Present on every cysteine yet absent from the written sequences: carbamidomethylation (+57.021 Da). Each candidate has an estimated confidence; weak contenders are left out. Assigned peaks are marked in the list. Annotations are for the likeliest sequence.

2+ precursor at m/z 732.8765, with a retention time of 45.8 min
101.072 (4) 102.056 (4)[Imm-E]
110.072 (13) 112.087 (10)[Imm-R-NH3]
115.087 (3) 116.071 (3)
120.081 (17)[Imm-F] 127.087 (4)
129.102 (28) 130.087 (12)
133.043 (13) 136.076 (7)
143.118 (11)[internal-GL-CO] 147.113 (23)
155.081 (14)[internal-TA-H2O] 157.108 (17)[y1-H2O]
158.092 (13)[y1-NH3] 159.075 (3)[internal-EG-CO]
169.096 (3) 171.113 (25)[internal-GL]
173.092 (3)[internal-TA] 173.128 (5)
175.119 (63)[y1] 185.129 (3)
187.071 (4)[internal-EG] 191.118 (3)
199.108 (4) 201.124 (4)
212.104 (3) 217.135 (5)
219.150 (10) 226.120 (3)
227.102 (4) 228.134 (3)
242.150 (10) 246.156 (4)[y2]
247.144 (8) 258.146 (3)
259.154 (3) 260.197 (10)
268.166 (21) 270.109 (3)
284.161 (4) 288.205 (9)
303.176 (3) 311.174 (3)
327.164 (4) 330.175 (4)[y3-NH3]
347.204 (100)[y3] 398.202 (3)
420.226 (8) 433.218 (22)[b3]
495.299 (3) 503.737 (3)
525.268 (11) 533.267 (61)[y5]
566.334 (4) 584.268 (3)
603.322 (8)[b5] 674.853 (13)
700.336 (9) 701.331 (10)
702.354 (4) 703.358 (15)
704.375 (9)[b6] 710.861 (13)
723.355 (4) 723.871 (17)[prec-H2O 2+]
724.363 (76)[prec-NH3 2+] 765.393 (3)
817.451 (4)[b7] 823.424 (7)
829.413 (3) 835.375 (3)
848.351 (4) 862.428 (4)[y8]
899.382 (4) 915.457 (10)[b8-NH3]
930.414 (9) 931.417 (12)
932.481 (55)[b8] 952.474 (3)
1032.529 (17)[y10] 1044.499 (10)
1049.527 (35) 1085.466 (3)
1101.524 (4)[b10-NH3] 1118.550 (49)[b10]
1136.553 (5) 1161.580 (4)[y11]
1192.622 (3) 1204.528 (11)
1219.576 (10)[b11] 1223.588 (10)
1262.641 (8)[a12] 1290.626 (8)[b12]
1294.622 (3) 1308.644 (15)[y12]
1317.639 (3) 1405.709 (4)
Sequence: RFEGLTLDADTAR
Reliability: 0.99
Mods: none
Monoisotopic mass: 1463.7369 Da
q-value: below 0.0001
Species: Myxococcus xanthus
Observed mass: 1463.738 Da

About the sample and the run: organism=Myxococcus xanthus DK 1622. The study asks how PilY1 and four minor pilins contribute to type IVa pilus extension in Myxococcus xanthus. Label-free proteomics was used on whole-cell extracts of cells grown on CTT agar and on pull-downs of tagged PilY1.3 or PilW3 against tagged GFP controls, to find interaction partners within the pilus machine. Sample details: strain: DK1622 derivative. Proteins were subjected to digestion with trypsin. The instrument used was Q Exactive.